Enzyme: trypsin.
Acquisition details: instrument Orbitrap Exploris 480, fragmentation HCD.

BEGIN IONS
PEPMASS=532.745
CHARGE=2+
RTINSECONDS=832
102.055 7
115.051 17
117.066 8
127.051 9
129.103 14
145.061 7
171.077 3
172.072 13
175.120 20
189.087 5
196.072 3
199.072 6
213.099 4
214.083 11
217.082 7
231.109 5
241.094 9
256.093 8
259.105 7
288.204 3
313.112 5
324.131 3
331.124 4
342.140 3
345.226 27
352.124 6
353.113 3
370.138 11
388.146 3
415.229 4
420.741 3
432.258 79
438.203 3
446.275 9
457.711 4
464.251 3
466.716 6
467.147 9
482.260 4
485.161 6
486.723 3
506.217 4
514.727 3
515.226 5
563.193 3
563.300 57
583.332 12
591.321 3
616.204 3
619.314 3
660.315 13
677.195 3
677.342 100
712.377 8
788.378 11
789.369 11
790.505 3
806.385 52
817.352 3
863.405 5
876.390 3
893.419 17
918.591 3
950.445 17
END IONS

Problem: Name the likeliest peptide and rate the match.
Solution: GGGSENMSGLR
Estimated confidence: 90%
Not ruled out: GGGSENMSGIR (confidence 5%)

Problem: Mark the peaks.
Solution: y_1 +R (175.120), y_2 +L (288.204), y_3 +G (345.226), y_4 +S (432.258), y_5 +M (563.300), y_6 +N (677.342), y_7 +E (806.385), y_8 +S (893.419), y_9 +G (950.445), b_2 +GG (115.051), b_3 +G (172.072), b_4 +S (259.105), b_5 +E (388.146), y_4-NH3 (415.229), y_6-NH3 (660.315), y_7-H2O (788.378), y_8-NH3 (876.390), y_8-H2O 2+ (438.203), y_9-H2O 2+ (466.716), b_4-H2O (241.094), b_5-H2O (370.138), b_6-NH3 (485.161), b_7-NH3 (616.204), a_4 (231.109), internal GS-CO (117.066), internal GS-H2O (127.051), internal GS (145.061), internal SE-CO (189.087), internal SE-H2O (199.072), internal SE (217.082), internal SEN (331.124), E immonium (102.055)

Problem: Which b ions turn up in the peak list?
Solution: b2, b3, b4 and b5.

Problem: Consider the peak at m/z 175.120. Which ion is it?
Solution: For m/z 175.120, the assignment is y_1: the last residue (R), charge 1+.

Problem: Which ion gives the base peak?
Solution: The ion y_6 gives the peak at m/z 677.342; it corresponds to the last 6 residues (NMSGLR), charge 1+.